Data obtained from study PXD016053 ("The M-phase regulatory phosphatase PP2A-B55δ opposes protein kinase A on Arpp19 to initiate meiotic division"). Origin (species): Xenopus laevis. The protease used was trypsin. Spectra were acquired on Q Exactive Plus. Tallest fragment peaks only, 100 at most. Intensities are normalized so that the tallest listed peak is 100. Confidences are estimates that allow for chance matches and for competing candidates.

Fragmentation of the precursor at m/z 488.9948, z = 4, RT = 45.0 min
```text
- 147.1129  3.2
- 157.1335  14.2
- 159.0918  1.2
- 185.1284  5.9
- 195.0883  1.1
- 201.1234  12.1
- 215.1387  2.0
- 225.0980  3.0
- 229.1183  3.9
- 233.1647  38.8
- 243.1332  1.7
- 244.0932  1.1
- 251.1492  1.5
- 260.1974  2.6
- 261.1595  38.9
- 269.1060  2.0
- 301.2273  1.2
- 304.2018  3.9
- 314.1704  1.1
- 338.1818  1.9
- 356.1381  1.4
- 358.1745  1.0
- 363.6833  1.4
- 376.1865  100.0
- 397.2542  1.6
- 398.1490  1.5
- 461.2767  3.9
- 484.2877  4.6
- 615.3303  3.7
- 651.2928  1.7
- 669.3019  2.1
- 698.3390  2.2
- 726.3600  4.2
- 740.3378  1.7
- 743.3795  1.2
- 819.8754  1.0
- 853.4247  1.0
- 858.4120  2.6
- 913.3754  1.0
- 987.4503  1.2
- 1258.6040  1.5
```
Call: IAIEMHGTLEDQMSHLK, firm
Mass error: +0.3 ppm
Intensity explained: 18%
Backbone bonds with an ion: 12 of 16
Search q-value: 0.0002
Stretches of unproven order: I1-A2, I3-M5, G7-T8
Assigned peaks: 147.1129 y1, 157.1335 a2, 185.1284 b2, 260.1974 y2, 363.6833 y6-NH3²⁺, 397.2542 y3, 484.2877 y4, 615.3303 y5, 698.3390 y12²⁺, 726.3600 y6-NH3, 743.3795 y6, 819.8754 y14-NH3²⁺, 853.4247 b8, 858.4120 y7, 987.4503 y8, 1258.6040 y11